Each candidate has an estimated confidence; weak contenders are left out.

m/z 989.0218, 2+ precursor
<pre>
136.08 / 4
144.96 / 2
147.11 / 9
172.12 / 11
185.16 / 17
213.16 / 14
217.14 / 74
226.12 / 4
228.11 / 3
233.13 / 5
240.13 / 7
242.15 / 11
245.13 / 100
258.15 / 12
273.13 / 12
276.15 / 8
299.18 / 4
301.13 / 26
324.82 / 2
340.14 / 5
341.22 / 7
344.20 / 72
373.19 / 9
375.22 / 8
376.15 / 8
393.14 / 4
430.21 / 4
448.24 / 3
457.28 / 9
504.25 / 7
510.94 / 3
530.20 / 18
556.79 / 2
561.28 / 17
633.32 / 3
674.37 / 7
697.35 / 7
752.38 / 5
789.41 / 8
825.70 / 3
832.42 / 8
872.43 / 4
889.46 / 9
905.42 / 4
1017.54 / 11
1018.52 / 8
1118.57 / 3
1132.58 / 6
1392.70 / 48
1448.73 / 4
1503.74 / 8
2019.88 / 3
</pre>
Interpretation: MLVIQPYDKSQIGEVEK
Confidence: high, 99%
Alternatives: none close
Theoretical neutral mass: 1976.0289 Da; Error: +0.1 ppm; Backbone bonds with an ion: 12 of 16; Taxon: Priestia megaterium; Precursor neutral mass: 1976.029 Da
What each peak is: 245.13 b2; 217.14 a2; 344.20 b3; 1392.70 y12; 185.16 LV-CO internal; 561.28 y5; 213.16 LV internal; 258.15 y2-H2O; 1017.54 y9; 242.15 IQ internal; 457.28 b4; 889.46 y8; 147.11 y1; 376.15 PYD internal; 375.22 y3; 1503.74 y13-NH3; 276.15 y2; 504.25 PYDK internal; 341.22 VIQ internal; 674.37 y6; 1132.58 y10; 136.08 Y immonium; 226.12 QP internal; 872.43 y8-NH3
Probable second peptide in the scan: HYGGDPANFLDVGGGATAEK (2+), giving 301.13 b2; 448.24 y4; 530.20 b5; 633.32 y7; 789.41 y9

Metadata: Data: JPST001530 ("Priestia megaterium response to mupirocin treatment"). Sample organism: Priestia megaterium NBRC 15308 = ATCC 14581. The proteins were cleaved with trypsin. These spectra were measured on Q Exactive.